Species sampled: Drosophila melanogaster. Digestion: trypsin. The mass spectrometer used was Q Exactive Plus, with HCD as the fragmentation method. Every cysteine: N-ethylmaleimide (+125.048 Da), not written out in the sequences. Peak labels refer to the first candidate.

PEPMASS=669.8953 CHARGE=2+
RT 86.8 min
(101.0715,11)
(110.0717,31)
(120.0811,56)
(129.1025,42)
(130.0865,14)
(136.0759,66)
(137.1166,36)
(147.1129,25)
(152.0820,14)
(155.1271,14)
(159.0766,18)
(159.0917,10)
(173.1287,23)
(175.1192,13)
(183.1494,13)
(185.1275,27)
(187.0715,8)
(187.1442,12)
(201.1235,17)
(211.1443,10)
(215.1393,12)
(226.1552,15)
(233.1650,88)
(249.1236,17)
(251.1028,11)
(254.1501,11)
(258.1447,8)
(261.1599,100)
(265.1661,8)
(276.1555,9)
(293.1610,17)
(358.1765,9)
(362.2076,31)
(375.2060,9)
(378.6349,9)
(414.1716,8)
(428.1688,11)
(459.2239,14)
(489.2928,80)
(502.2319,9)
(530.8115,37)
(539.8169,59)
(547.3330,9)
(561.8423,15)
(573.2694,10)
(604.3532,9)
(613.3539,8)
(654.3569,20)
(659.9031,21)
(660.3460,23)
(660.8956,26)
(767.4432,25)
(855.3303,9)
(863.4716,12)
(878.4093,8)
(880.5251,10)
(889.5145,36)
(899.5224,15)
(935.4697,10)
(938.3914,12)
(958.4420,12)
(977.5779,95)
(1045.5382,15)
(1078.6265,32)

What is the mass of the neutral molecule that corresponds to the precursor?
Using (m/z − 1.00728) × 2, the mass is 1337.776 Da.

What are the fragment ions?
y1 +K = 147.1129; y2 +E = 276.1555; y5 +HQI = 654.3569; y6 +L = 767.4432; y7 +I = 880.5251; y8 +P = 977.5779; y8++ = 489.2928; y9 +T = 1078.6265; y9++ = 539.8169; y10++ +F = 613.3539; b2 +IF = 261.1599; b3 +T = 362.2076; y1-H2O = 129.1025; y1-NH3 = 130.0865; y2-H2O = 258.1447; y9-H2O++ = 530.8115; a2 = 233.1650; PI-CO internal = 183.1494; PI internal = 211.1443; FT internal = 249.1236; imm. Q = 101.0715; imm. H = 110.0717; imm. F = 120.0811

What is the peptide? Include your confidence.
IFTPILHQIEK
Match confidence: 99%

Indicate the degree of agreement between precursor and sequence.
+4.0 ppm, based on a calculated m/z of 669.8926.